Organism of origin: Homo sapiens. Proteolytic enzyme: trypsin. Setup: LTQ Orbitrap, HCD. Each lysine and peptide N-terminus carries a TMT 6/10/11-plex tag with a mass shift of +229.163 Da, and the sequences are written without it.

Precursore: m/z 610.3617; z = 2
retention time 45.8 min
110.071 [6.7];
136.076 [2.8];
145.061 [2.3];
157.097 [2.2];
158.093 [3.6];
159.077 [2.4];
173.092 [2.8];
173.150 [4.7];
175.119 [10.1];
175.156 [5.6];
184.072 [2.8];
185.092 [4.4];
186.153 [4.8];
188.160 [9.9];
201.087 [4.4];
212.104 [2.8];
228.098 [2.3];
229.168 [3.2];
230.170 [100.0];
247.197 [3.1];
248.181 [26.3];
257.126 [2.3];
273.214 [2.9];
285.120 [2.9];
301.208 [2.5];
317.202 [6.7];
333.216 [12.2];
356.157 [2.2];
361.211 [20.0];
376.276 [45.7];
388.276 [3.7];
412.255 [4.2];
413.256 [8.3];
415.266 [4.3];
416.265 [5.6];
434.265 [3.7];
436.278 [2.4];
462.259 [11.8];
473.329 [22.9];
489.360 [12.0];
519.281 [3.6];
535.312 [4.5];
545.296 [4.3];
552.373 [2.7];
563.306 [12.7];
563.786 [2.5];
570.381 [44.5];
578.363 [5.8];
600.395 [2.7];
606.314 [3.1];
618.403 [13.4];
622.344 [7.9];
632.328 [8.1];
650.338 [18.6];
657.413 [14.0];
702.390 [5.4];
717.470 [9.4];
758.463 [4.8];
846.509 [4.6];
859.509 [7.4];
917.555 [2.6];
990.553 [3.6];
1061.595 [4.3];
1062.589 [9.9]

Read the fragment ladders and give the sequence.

Charge 2+ and m/z 610.3617 put the neutral mass of the precursor at 1218.709 Da.

Series: y; read from: C-terminus; start: water plus a proton (19.018):
y1 376.276: +357.258 = K(+229.16)
y2 473.329: +97.053 = P
y3 570.381: +97.052 = P
y4 657.413: +87.032 = S
y5 758.463: +101.050 = T
y6 859.509: +101.046 = T
Step from the last y ion to MH+: 360.21 = M with the terminal +229.16

The b series goes from the N-terminus, and its starting value is a proton (1.007):
b1 361.211: +360.204 = M with the terminal +229.16
b2 462.259: +101.048 = T
b3 563.306: +101.047 = T
b4 650.338: +87.032 = S
Mass difference, last b ion to MH+ minus H2O: 551.37 = a gap (residues unknown)

The match is MTTSPPK (calculated mass 1218.705 Da).

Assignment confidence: very strong
Ions assigned: 376.276 = y1, 473.329 = y2, 570.381 = y3, 657.413 = y4, 758.463 = y5, 859.509 = y6, 361.211 = b1, 462.259 = b2, 563.306 = b3, 650.338 = b4, 552.373 = y3-H2O, 545.296 = b3-H2O, 632.328 = b4-H2O, 333.216 = a1, 434.265 = a2, 535.312 = a3, 622.344 = a4, 157.097 = int(SP-CO), 185.092 = int(SP), 230.170 = cleaved tag